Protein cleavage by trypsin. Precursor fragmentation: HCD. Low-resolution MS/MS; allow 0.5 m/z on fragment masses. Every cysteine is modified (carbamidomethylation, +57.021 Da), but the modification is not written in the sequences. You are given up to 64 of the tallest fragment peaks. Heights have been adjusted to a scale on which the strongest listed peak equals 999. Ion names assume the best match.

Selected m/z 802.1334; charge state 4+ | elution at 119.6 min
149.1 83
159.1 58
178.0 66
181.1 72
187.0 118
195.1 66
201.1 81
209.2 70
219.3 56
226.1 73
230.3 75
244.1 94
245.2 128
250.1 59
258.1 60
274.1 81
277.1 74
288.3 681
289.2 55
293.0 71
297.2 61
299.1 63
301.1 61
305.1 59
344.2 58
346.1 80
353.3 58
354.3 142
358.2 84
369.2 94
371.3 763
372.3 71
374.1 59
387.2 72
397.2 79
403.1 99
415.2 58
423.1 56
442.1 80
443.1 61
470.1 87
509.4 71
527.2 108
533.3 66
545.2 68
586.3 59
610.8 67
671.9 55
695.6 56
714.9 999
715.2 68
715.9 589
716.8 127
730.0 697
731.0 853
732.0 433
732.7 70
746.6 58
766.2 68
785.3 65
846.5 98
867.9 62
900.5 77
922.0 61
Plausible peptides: unassigned
Observed mass: 3204.504 Da